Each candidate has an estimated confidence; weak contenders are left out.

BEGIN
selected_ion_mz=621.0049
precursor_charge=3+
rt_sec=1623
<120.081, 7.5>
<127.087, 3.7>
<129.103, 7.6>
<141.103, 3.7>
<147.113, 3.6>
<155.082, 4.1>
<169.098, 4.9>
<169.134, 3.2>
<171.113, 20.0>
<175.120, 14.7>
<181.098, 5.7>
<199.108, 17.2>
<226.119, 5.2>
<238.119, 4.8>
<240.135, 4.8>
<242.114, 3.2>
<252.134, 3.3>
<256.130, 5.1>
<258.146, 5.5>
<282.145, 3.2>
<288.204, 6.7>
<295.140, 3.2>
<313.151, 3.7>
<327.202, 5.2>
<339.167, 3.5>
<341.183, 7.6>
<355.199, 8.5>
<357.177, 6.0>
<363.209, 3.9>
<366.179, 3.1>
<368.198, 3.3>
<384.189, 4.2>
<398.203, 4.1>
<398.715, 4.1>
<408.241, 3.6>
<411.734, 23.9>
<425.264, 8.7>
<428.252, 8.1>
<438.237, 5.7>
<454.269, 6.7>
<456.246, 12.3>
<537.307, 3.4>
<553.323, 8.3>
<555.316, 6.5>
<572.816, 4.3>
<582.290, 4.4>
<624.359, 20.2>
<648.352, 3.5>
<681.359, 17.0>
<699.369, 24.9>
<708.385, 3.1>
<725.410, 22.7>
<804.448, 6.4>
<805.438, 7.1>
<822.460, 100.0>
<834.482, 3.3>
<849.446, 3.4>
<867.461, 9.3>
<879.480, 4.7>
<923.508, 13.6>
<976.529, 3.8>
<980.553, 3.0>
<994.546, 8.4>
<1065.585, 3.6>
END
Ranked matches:
  TPTGVVSGPAATPTAQHLR - 0.98
Molecular formula: C80H133N25O26; Calculated mass: 1859.9854 Da; Error: +4.0 ppm; Explained intensity: 88%; Cleavages seen: 15 of 18; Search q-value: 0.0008; Protein match: Transcriptional coactivator YAP1 (YAP1, P46937); Residues: 143-161; Neutral mass: 1859.993 Da; Termini: one end was not made by the enzyme; Stretches of unproven order: T1-P2, T3-G4, S7-G8
Fragment ions: [(175.12, "y1"), (288.20, "y2"), (425.26, "y3"), (553.32, "y4"), (624.36, "y5"), (725.41, "y6"), (363.21, "y6 2+"), (822.46, "y7"), (411.73, "y7 2+"), (923.51, "y8"), (994.55, "y9"), (1065.59, "y10"), (199.11, "b2"), (357.18, "b4"), (456.25, "b5"), (555.32, "b6"), (699.37, "b8"), (867.46, "b10"), (408.24, "y3-NH3"), (708.39, "y6-NH3"), (804.45, "y7-H2O"), (805.44, "y7-NH3"), (976.53, "y9-H2O"), (572.82, "y11-H2O 2+"), (181.10, "b2-H2O"), (282.15, "b3-H2O"), (339.17, "b4-H2O"), (438.24, "b5-H2O"), (537.31, "b6-H2O"), (681.36, "b8-H2O"), (849.45, "b10-H2O"), (171.11, "a2"), (428.25, "a5"), (127.09, "int(GP-CO)"), (141.10, "int(PA-CO)"), (155.08, "int(GP)"), (169.10, "int(PA)"), (226.12, "int(GPA)"), (238.12, "int(PTG-H2O)"), (240.14, "int(PAA)"), (242.11, "int(SGP)"), (256.13, "int(PTG)"), (258.15, "int(TGV)"), (313.15, "int(SGPA)"), (341.18, "int(VSGP)"), (355.20, "int(PTGV)"), (398.20, "int(PTAQ)"), (454.27, "int(PTGVV)"), (648.35, "int(PTAQHL)")]

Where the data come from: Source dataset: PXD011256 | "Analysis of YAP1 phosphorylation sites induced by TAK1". The sample was taken from Homo sapiens. The sample: strain: HEK293T; material: cells; genotype: Flag-YAP with HA-TAK1 overexpression; extract: anti-Flag immunoprecipitate (YAP). Cleavage enzyme: trypsin. The measurements used LTQ Orbitrap Elite as the mass spectrometer and HCD for fragmentation.